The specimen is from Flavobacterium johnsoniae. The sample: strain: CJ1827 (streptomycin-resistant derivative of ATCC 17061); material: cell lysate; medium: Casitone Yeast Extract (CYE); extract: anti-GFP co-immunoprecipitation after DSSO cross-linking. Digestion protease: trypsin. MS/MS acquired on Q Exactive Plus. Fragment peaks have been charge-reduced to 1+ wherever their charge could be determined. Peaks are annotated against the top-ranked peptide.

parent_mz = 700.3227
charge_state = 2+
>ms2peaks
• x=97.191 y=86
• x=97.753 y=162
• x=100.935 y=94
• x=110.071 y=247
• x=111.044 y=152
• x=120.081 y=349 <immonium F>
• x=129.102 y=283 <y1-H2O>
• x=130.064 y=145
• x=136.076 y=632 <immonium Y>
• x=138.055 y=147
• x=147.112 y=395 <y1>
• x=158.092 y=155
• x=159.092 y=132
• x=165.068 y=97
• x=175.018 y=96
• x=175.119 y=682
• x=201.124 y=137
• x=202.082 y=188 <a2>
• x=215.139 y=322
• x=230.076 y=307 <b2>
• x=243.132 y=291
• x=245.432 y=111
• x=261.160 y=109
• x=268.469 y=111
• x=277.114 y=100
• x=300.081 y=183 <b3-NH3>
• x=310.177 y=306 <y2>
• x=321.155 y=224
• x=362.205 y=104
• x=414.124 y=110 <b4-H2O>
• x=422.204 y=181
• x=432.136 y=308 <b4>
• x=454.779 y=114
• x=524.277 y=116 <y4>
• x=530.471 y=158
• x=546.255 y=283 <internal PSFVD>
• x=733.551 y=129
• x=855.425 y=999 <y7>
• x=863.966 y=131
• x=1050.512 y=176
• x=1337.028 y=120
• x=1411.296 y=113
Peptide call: NDSDLPSFVDYK, secure
Molecular formula: C62H90N14O23; Monoisotopic mass: 1398.6303 Da; Precursor error: +0.4 ppm; Measured neutral mass: 1398.631 Da; Order taken from the database: N1-D2, S3-D4, P6-F8, V9-D10